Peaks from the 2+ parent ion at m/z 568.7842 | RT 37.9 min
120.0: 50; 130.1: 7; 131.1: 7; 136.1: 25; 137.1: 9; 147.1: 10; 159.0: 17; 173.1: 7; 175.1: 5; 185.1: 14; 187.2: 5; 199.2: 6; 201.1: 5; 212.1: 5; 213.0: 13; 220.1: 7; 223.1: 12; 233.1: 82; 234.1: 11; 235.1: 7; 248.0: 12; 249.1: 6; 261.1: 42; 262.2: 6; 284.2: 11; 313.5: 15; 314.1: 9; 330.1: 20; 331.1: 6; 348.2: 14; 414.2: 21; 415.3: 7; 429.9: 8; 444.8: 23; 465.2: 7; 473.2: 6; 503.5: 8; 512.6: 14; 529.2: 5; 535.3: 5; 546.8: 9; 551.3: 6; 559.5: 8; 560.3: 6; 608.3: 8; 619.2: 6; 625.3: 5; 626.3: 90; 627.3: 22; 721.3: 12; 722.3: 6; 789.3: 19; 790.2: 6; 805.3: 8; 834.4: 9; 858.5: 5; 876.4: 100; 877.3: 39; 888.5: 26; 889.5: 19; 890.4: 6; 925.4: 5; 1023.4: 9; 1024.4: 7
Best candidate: LFSYPDTQR(+10.01) (99%)
PTMs: a heavy SILAC label on R9
Monoisotopic mass: 1135.5537 Da
Error: +0.1 ppm
Share of listed intensity explained: 59%
From protein: Catalase T (CTT1, P06115)
Protein positions: 348-356
Peak annotations:
y1	185.1
y3	414.2
y4	529.2
y5	626.3
y5++	314.1
y6	789.3
y7	876.4
y8	1023.4
b2	261.1
b3	348.2
y7-H2O	858.5
b3-H2O	330.1
a2	233.1
imm(F)	120.0
imm(Y)	136.1
y3 isotope	415.3
y5 isotope	627.3
y6 isotope	790.2
y7 isotope	877.3
y8 isotope	1024.4

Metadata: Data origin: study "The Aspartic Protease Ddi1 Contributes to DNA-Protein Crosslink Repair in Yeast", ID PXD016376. Taxon: Saccharomyces cerevisiae. Conditions of this sample: material: chromatin fraction. The digestion used trypsin. Data were collected with HCD fragmentation on Orbitrap Fusion. Expect fragment mass errors of up to 0.5 m/z.